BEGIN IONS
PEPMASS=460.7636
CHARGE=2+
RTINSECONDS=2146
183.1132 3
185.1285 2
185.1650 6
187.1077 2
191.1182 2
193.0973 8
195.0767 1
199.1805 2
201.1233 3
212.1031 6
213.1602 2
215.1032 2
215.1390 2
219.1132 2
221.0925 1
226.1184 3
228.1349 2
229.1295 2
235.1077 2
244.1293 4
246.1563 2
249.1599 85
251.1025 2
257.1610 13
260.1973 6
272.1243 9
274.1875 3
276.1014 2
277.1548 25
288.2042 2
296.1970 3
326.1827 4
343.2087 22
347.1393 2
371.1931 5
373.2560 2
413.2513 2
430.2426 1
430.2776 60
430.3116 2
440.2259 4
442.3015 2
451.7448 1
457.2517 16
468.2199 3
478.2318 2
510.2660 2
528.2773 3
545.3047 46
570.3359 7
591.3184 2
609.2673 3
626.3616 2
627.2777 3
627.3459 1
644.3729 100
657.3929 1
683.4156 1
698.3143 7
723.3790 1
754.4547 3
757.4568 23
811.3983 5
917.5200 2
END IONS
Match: YLVDGVVR
Confidence in the match: firm
Assignments: 185.1650 internal LV-28; 187.1077 internal VD-28; 213.1602 internal LV; 215.1032 internal VD; 249.1599 a2; 257.1610 y2-17; 272.1243 internal VDG; 274.1875 y2; 277.1548 b2; 371.1931 internal VDGV; 373.2560 y3; 413.2513 y4-17; 430.2776 y4; 528.2773 y5-17; 545.3047 y5; 626.3616 y6-18; 627.3459 y6-17; 644.3729 y6; 757.4568 y7
Probable co-eluting peptide: YALLNPAR/2 at m/z 459.26, with 235.1077 b2; 246.1563 y2; 343.2087 y3; 457.2517 y4; 570.3359 y5; 683.4156 y6; 754.4547 y7

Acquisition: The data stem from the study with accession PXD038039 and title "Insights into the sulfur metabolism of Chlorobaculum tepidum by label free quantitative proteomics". This sample is of Chlorobaculum tepidum TLS origin. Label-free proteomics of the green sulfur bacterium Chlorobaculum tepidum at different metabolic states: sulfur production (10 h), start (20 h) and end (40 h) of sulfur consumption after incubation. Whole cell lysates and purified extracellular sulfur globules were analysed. Recorded for this sample: material: extracellular sulfur globules; time: 40 hours post incubation. The digest was prepared with trypsin. The peptide ions were fragmented by HCD.